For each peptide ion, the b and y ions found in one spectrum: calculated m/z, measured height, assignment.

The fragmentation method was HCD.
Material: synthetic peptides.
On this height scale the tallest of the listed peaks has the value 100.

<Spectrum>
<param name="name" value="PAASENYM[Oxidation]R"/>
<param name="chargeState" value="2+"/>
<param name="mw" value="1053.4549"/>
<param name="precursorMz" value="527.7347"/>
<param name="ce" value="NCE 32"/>
<mz>169.097 175.119 240.134 322.154 327.166 408.171 456.209 479.208 485.218 599.261 728.303 733.315 815.335 886.372 957.409</mz>
<rel_int>100 16 32 3 5 3 3 1 6 17 12 2 40 74 55</rel_int>
<ann>"b(2)" "y(1)" "b(3)" "y(2)" "b(4)" "y(6) 2+" "b(5)" "y(8) 2+" "y(3)" "y(4)" "y(5)" "b(7)" "y(6)" "y(7)" "y(8)"</ann>
</Spectrum>

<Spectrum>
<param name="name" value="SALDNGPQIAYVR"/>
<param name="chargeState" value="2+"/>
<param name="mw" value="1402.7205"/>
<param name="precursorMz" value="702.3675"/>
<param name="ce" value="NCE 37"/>
<mz>159.076 175.119 272.160 274.187 375.219 387.187 423.745 437.251 452.256 501.230 508.288 558.252 621.372 655.305 749.430 846.483 903.505 1017.548 1132.575 1245.659</mz>
<rel_int>54 52 14 27 2 13 17 43 1 1 100 4 48 2 17 99 98 68 65 12</rel_int>
<ann>"b(2)" "y(1)" "b(3)" "y(2)" "y(6) 2+" "b(4)" "y(7) 2+" "y(3)" "y(8) 2+" "b(5)" "y(4)" "b(6)" "y(5)" "b(7)" "y(6)" "y(7)" "y(8)" "y(9)" "y(10)" "y(11)"</ann>
</Spectrum>

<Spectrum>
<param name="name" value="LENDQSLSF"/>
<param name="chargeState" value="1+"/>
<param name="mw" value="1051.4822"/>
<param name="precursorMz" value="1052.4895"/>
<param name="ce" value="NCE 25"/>
<mz>243.134 253.118 357.177 472.204 581.293 600.262 687.294 696.320 800.378 810.363 887.411 939.405</mz>
<rel_int>16 10 17 42 22 79 100 7 84 17 57 5</rel_int>
<ann>"b(2)" "y(2)" "b(3)" "b(4)" "y(5)" "b(5)" "b(6)" "y(6)" "b(7)" "y(7)" "b(8)" "y(8)"</ann>
</Spectrum>

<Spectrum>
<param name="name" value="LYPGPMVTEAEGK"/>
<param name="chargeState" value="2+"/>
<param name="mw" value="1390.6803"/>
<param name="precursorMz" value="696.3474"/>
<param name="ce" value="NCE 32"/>
<mz>147.113 204.134 277.155 333.177 404.214 481.237 509.747 533.257 558.274 634.304 639.805 733.373 864.413 961.466 1018.487 1115.540</mz>
<rel_int>2 12 7 3 7 51 6 5 100 25 5 20 11 19 29 28</rel_int>
<ann>"y(1)" "y(2)" "b(2)" "y(3)" "y(4)" "y(9) 2+" "y(10) 2+" "y(5)" "y(11) 2+" "y(6)" "y(12) 2+" "y(7)" "y(8)" "y(9)" "y(10)" "y(11)"</ann>
</Spectrum>

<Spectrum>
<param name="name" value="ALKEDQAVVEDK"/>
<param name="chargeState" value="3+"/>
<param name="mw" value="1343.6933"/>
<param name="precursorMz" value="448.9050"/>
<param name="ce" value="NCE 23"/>
<mz>147.113 185.128 245.629 262.140 279.150 295.163 330.682 343.179 378.698 391.182 428.232 490.251 557.293 580.793 589.319 637.335 660.356 685.352 756.389 855.457</mz>
<rel_int>4 11 10 18 3 15 3 20 19 17 5 100 6 42 62 9 29 24 47 7</rel_int>
<ann>"y(1)" "b(2)" "y(4) 2+" "y(2)" "b(5) 2+" "y(5) 2+" "y(6) 2+" "b(6) 2+" "b(7) 2+" "y(3)" "b(8) 2+" "y(4)" "b(5)" "y(10) 2+" "y(5)" "y(11) 2+" "y(6)" "b(6)" "b(7)" "b(8)"</ann>
</Spectrum>

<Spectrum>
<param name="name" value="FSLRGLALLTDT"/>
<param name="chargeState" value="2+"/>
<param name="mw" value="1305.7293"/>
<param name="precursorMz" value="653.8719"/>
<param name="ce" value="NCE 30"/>
<mz>120.066 235.092 336.140 373.221 429.763 449.224 486.305 504.293 536.822 561.314 562.308 594.343 674.398 745.436 746.429 858.520 959.552 971.604 1072.651 1187.678</mz>
<rel_int>13 29 16 2 10 5 3 4 10 1 2 2 10 34 12 100 5 76 24 7</rel_int>
<ann>"y(1)" "y(2)" "y(3)" "b(7) 2+" "b(8) 2+" "y(4)" "b(9) 2+" "b(4)" "y(10) 2+" "b(5)" "y(5)" "b(11) 2+" "b(6)" "b(7)" "y(7)" "b(8)" "y(9)" "b(9)" "b(10)" "b(11)"</ann>
</Spectrum>

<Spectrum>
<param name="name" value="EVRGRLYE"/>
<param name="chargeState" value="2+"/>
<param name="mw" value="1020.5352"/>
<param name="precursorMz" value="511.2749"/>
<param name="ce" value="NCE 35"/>
<mz>148.060 299.675 311.124 356.217 397.219 437.748 446.754 580.309 637.330</mz>
<rel_int>8 10 9 4 2 13 100 1 14</rel_int>
<ann>"y(1)" "b(5) 2+" "y(2)" "b(6) 2+" "y(6) 2+" "b(7) 2+" "y(7) 2+" "y(4)" "y(5)"</ann>
</Spectrum>

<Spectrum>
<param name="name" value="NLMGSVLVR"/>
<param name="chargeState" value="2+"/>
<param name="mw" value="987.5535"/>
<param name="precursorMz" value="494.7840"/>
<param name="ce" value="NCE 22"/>
<mz>175.119 228.134 274.187 359.175 381.221 387.271 416.196 486.340 573.372 630.393 761.434</mz>
<rel_int>3 51 2 18 4 4 2 3 6 62 100</rel_int>
<ann>"y(1)" "b(2)" "y(2)" "b(3)" "y(7) 2+" "y(3)" "b(4)" "y(4)" "y(5)" "y(6)" "y(7)"</ann>
</Spectrum>

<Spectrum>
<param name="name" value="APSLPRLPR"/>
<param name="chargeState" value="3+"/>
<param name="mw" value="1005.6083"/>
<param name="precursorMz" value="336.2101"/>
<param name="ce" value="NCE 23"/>
<mz>169.097 319.708 376.250 419.767 468.293</mz>
<rel_int>3 3 4 96 100</rel_int>
<ann>"b(2)" "y(5) 2+" "y(6) 2+" "y(7) 2+" "y(8) 2+"</ann>
</Spectrum>

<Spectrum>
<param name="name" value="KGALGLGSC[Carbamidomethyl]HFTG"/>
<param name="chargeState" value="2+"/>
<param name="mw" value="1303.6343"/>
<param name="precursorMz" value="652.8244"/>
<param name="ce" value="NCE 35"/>
<mz>177.087 186.124 257.161 324.155 342.706 370.245 427.266 461.214 491.250 540.350 564.785 597.372 615.308 621.245 684.404 708.277 765.298 844.435 878.383 935.404 981.493 1048.488 1119.525 1128.562 1176.547</mz>
<rel_int>21 15 20 13 3 34 15 23 100 20 26 7 13 5 12 3 14 73 5 18 27 5 3 1 7</rel_int>
<ann>"y(2)" "b(2)" "b(3)" "y(3)" "b(8) 2+" "b(4)" "b(5)" "y(4)" "b(10) 2+" "b(6)" "b(11) 2+" "b(7)" "b(12) 2+" "y(5)" "b(8)" "y(6)" "y(7)" "b(9)" "y(8)" "y(9)" "b(10)" "y(10)" "y(11)" "b(11)" "y(12)"</ann>
</Spectrum>

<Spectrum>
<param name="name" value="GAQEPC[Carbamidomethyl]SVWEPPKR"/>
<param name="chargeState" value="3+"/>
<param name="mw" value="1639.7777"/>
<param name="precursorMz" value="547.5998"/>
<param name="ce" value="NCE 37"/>
<mz>129.066 175.119 249.163 257.124 386.167 400.267 406.724 497.319 499.775 579.790 626.362 628.316 812.441 911.510 998.542 1158.572 1255.625</mz>
<rel_int>18 11 11 12 4 10 1 100 1 3 16 13 34 8 17 6 3</rel_int>
<ann>"b(2)" "y(1)" "y(4) 2+" "b(3)" "b(4)" "y(3)" "y(6) 2+" "y(4)" "y(8) 2+" "y(9) 2+" "y(5)" "y(10) 2+" "y(6)" "y(7)" "y(8)" "y(9)" "y(10)"</ann>
</Spectrum>